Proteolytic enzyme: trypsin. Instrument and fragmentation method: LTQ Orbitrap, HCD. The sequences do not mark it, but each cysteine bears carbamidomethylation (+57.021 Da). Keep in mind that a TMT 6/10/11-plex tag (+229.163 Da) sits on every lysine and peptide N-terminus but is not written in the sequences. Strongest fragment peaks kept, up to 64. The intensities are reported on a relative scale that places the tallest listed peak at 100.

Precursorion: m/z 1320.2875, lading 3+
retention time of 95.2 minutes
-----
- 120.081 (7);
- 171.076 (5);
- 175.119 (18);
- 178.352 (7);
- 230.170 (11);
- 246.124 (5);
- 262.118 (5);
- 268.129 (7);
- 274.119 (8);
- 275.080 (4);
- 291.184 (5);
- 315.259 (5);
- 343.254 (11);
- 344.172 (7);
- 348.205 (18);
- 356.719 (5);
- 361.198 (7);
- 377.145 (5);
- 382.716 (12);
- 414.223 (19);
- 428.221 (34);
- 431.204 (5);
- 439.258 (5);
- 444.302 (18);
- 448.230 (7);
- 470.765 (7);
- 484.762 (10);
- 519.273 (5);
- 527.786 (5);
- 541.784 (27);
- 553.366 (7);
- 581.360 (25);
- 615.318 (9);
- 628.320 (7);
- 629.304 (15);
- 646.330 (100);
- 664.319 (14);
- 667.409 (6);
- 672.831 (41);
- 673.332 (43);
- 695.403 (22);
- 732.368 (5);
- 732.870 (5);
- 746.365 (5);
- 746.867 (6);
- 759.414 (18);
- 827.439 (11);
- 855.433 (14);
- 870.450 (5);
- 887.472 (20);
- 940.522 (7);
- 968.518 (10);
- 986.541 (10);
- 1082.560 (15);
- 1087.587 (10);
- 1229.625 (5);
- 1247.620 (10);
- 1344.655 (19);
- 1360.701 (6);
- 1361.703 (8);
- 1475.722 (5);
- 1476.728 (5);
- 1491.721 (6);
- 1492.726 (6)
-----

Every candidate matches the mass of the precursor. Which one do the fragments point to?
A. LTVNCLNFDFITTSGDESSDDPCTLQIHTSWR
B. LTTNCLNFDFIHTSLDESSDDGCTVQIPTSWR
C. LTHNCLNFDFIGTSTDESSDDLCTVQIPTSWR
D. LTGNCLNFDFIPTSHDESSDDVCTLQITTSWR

Option: C; peptide: LTHNCLNFDFIGTSTDESSDDLCTVQIPTSWR.

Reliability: 99%
Peak identities:
120.081: immonium F
175.119: y_1
230.170: intact tag
246.124: internal CL-CO
262.118: internal NF
274.119: internal CL
275.080: internal NC
291.184: b_3^2
315.259: a_1
343.254: b_1
344.172: y_2-NH3
348.205: b_4^2
361.198: y_2
377.145: internal NFD
428.221: b_5^2
431.204: y_3-NH3
444.302: b_2
448.230: y_3
484.762: b_6^2
541.784: b_7^2
553.366: a_3
581.360: b_3
615.318: b_8^2
628.320: y_5-H2O
629.304: y_5-NH3
646.330: y_5
664.319: b_9-NH3^2
667.409: a_4
672.831: b_9^2
673.332: b_9^2 13C
695.403: b_4
746.365: b_10^2
746.867: b_10^2 13C
759.414: y_6
827.439: a_5
855.433: b_5
870.450: y_7-NH3
887.472: y_7
940.522: a_6
968.518: b_6
986.541: y_8
1082.560: b_7
1087.587: y_9
1229.625: b_8
1247.620: y_10
1344.655: b_9
1360.701: y_11
1361.703: y_11 13C
1475.722: y_12
1476.728: y_12 13C
1491.721: b_10
1492.726: b_10 13C